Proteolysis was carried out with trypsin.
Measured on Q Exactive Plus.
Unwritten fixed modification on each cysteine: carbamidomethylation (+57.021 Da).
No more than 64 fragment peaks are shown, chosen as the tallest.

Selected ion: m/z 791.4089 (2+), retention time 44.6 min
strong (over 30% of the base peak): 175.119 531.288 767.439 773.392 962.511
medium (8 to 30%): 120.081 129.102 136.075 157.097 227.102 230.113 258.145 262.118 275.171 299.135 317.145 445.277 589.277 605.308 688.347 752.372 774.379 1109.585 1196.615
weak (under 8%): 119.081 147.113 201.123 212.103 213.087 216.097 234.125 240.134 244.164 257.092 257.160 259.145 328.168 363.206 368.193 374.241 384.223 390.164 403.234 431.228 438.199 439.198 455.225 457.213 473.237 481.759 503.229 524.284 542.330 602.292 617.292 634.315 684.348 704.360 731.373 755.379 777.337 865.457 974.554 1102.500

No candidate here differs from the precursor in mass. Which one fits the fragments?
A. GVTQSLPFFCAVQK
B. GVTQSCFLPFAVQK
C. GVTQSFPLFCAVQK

Option C: GVTQSFPLFCAVQK. The b and y ions that match come to 11 for A, 9 for B and 14 for C.

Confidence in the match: confident
Assigned peaks: 147.113 -> y1+ +K | 275.171 -> y2+ +Q | 374.241 -> y3+ +V | 445.277 -> y4+ +A | 605.308 -> y5+ +C | 752.372 -> y6+ +F | 865.457 -> y7+ +L | 962.511 -> y8+ +P | 481.759 -> y8++ | 1109.585 -> y9+ +F | 1196.615 -> y10+ +S | 157.097 -> b2+ +GV | 258.145 -> b3+ +T | 473.237 -> b5+ +QS | 257.160 -> y2-H2O+ | 704.360 -> y12-H2O++ | 240.134 -> b3-H2O+ | 368.193 -> b4-H2O+ | 455.225 -> b5-H2O+ | 602.292 -> b6-H2O+ | 129.102 -> a2+ | 201.123 -> internal VT | 212.103 -> internal TQ-H2O | 216.097 -> internal QS | 230.113 -> internal TQ | 299.135 -> internal TQS-H2O | 317.145 -> internal TQS | 589.277 -> internal PLFCA | 688.347 -> internal PLFCAV | 120.081 -> imm F